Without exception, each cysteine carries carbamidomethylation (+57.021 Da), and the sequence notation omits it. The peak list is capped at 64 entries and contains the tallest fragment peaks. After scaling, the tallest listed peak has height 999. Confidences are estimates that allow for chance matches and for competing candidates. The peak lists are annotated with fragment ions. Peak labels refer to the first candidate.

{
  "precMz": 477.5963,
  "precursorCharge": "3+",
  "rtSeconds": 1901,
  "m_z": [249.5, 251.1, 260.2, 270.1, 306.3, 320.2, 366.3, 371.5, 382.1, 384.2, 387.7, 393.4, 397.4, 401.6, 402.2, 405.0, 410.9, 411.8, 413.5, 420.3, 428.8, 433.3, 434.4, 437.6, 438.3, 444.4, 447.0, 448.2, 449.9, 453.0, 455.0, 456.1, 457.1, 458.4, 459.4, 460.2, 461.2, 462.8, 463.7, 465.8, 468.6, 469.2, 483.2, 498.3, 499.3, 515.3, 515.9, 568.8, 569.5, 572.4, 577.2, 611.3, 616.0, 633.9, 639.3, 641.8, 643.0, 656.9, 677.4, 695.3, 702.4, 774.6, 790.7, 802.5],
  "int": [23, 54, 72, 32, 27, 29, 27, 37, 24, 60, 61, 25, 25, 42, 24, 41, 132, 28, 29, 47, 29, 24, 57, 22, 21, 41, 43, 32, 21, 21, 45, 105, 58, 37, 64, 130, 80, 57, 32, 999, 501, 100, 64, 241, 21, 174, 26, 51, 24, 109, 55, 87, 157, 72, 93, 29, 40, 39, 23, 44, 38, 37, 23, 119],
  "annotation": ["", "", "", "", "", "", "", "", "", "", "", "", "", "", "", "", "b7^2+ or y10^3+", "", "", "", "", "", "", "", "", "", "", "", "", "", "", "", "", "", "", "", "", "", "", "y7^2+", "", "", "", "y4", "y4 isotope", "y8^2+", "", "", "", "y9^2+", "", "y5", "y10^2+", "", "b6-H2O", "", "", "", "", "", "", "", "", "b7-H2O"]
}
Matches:
* EASNVRYLTHIK (0.99)
Chemical formula: C63H103N19O19 | Theoretical neutral mass: 1429.7678 Da | Backbone bonds with an ion: 6 of 11 | From protein: NADH dehydrogenase-like protein YjlD (yjlD, P80861) | Precursor neutral mass: 1429.767 Da

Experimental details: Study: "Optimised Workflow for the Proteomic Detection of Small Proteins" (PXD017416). Sample organism: Bacillus subtilis subsp. subtilis str. 168. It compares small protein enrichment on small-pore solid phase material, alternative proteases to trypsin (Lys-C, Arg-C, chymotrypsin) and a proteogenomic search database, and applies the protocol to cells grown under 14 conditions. Protease: trypsin. How were the ions fragmented? By CID. Fragment tolerance: 0.5 m/z.